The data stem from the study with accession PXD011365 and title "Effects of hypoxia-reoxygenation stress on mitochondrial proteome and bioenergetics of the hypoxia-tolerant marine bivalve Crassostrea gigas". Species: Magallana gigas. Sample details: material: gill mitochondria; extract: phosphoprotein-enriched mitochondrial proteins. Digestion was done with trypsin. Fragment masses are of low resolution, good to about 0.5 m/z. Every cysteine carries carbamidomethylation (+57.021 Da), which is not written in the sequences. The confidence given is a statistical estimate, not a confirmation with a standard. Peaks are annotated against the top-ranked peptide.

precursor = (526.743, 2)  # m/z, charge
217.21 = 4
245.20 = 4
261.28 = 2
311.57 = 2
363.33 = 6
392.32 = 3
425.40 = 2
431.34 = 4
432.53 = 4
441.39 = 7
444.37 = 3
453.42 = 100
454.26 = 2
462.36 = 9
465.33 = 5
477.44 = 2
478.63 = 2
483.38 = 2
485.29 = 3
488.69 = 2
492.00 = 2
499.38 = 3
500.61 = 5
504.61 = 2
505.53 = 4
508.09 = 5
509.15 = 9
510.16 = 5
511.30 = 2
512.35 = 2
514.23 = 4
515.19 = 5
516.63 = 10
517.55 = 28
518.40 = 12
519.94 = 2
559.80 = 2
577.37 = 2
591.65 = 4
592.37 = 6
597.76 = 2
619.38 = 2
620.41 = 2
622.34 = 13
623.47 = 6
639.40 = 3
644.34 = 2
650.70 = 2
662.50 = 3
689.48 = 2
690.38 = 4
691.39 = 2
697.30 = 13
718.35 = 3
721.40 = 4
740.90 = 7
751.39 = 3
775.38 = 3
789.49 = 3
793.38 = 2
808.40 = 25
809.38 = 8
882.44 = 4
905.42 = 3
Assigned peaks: 363.33: y3, 462.36: y4, 622.34: y5, 751.39: y6, 808.40: y7, 905.42: y8, 453.42: y8++, 245.20: b2, 431.34: b4, 690.38: b6, 217.21: a2, 517.55: precursor-H2O++, 623.47: y5 isotope, 691.39: b6 isotope, 809.38: y7 isotope
Suggested sequence: FPGECVSTR
Conf.: high, 99%
Mods: only the fixed ones; Elemental formula: C44H69N13O15S; Calculated monoisotopic mass: 1051.4757 Da; Backbone bonds with an ion: 6 of 8; Precursor neutral mass: 1051.471 Da